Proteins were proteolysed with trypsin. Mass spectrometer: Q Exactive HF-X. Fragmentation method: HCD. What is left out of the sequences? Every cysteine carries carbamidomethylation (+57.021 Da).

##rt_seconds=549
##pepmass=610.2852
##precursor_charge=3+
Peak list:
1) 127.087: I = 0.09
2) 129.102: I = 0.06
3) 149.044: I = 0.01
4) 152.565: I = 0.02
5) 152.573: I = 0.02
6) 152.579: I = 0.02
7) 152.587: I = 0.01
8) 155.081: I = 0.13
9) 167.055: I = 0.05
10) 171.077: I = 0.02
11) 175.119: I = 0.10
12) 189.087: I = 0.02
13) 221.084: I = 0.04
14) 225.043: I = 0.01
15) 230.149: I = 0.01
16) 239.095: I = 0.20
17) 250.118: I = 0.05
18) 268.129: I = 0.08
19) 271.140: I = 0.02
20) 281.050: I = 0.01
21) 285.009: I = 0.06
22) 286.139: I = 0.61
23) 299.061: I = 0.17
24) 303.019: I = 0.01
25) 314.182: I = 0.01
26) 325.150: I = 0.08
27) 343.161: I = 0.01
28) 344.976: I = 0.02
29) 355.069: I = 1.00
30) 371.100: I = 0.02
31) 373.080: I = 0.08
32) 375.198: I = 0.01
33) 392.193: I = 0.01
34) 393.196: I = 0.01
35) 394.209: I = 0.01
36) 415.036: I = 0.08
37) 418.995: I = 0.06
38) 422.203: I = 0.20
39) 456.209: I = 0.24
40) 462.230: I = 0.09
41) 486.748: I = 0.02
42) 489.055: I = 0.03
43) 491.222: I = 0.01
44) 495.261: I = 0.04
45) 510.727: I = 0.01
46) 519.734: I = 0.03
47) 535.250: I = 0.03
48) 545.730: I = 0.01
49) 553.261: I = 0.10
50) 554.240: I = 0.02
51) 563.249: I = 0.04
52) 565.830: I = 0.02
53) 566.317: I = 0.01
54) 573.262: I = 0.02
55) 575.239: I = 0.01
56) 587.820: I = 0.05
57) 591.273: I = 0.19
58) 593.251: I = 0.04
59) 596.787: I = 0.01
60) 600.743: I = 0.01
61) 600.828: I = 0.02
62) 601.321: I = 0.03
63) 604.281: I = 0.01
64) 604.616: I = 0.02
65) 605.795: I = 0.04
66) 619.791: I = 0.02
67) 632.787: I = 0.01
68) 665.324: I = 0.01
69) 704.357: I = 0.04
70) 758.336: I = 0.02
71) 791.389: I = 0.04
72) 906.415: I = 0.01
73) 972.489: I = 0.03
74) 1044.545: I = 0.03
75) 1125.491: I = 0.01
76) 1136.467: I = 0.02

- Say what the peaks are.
  175.12 [y1] | 152.59 [y2(2+)] | 375.20 [y3] | 462.23 [y4] | 591.27 [y5] | 704.36 [y6] | 791.39 [y7] | 906.42 [y8] | 1136.47 [y10] | 632.79 [y11(2+)] | 758.34 [y13(2+)] | 314.18 [b2] | 519.73 [b8(2+)] | 1125.49 [b9] | 563.25 [b9(2+)] | 619.79 [b10(2+)] | 573.26 [y5-H2O] | 510.73 [b8-H2O(2+)] | 554.24 [b9-H2O(2+)] | 604.28 [precursor-H2O(3+)] | 604.62 [precursor-NH3(3+)]

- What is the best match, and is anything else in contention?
  AK(gg)NHKDDDSIESAER - probable, 90% or AKNHK(gg)DDDSIESAER - unlikely, 10%

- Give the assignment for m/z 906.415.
  The peak at m/z 906.415 is y8: the last 8 residues (DSIESAER), charge 1+.